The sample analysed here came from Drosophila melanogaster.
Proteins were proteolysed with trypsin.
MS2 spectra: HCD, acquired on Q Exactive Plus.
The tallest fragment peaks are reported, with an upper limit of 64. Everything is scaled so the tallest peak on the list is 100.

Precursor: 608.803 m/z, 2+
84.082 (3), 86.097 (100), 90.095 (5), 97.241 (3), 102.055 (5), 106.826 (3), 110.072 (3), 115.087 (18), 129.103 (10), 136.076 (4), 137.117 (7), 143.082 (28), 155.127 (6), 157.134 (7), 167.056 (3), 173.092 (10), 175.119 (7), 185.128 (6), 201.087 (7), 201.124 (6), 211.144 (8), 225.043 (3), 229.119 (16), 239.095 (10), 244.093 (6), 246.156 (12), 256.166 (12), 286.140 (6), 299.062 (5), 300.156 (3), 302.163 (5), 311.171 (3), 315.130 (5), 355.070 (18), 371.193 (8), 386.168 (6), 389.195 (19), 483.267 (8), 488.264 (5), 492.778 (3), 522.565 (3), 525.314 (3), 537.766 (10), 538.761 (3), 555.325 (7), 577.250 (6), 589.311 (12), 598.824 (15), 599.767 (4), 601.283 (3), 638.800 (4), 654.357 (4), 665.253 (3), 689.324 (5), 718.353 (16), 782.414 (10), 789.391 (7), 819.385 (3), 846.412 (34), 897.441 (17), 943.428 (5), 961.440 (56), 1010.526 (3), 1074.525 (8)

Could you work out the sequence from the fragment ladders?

The neutral mass is 1215.591 Da for the 2+ precursor at m/z 608.803.

y ladder, starting at 19.018 for water plus a proton, read from the C-terminus:
y1 155.127: +136.109 = K(+8.01)
y2 302.163: +147.036 = M(+15.99)
y3 389.195: +87.032 = S
y4 488.264: +99.069 = V
y5 589.311: +101.047 = T
y6 718.353: +129.042 = E
y7 789.391: +71.038 = A
y8 846.412: +57.021 = G
y9 961.440: +115.028 = D
y10 1074.525: +113.085 = L/I
Subtract the last y ion from the whole peptide (MH+): 142.07 = maybe A + A

The b series goes from the N-terminus, and its starting value is a proton (1.007):
b2 143.082: +142.075 = maybe A + A
b3 256.166: +113.084 = L/I
b4 371.193: +115.027 = D

Reading, N- to C-terminus: [142.075]LDGAETVSM(ox)K(+8) (unresolved stretches are given as masses). L = Leu or Ile.

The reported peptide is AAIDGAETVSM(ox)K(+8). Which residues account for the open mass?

AA weighs 142.074, for the gap of 142.075.
Its calculated mass is 1215.590 Da, and the precursor gives 1215.591.

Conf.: very high, 99%
Explained peaks:
  86.097 imm. L/I
  102.055 imm. E
  115.087 a2
  137.117 y1-H2O
  143.082 b2
  155.127 y1
  157.134 AI-CO internal
  173.092 AE-CO internal
  185.128 AI internal
  201.087 AE internal
  201.124 TV internal
  229.119 ID internal
  244.093 DGA internal
  256.166 b3
  286.140 IDG internal
  300.156 AID internal
  302.163 y2
  371.193 b4
  389.195 y3
  488.264 y4
  525.314 y5-CH4SO
  537.766 y10++
  589.311 y5
  654.357 y6-CH4SO
  718.353 y6
  782.414 y8-CH4SO
  789.391 y7
  846.412 y8
  897.441 y9-CH4SO
  943.428 y9-H2O
  961.440 y9
  1010.526 y10-CH4SO
  1074.525 y10